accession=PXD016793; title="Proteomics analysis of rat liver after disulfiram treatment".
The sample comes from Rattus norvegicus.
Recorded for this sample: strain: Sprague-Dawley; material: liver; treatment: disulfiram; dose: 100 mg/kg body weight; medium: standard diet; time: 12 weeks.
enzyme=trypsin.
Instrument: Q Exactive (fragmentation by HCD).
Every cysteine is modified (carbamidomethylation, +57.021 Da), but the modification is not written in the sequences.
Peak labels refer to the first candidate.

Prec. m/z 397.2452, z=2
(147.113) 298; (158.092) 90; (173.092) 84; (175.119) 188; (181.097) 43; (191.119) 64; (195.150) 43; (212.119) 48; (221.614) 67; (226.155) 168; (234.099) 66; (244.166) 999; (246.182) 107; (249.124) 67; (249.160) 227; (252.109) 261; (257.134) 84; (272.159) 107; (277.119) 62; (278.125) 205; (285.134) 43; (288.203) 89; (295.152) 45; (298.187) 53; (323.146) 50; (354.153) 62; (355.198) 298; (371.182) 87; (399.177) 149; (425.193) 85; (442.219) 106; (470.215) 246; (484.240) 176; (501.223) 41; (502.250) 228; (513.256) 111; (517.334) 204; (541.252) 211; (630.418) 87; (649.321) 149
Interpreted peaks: [(147.113, "y1"), (246.182, "y2"), (517.334, "y5"), (630.418, "y6"), (249.160, "a2")]
Putative IDs:
* YLTAVVK (0.98)
PTMs: none; Theoretical neutral mass: 792.4745 Da; Error: +1.6 ppm; Intensity explained: 16%; Bond coverage: 4 of 6; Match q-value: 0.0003; Source protein: Cytochrome b-245 light chain (Cyba, Q62737); Protein's organism: Rattus norvegicus; Stretches of unproven order: T3-V5
Apparently also in the isolation window: GGHFAAFEEPK, charge 3, m/z 397.19; its peaks: y2 244.166, b3 252.109, b4 399.177, b5 470.215, y4 502.250, b6 541.252, y5 649.321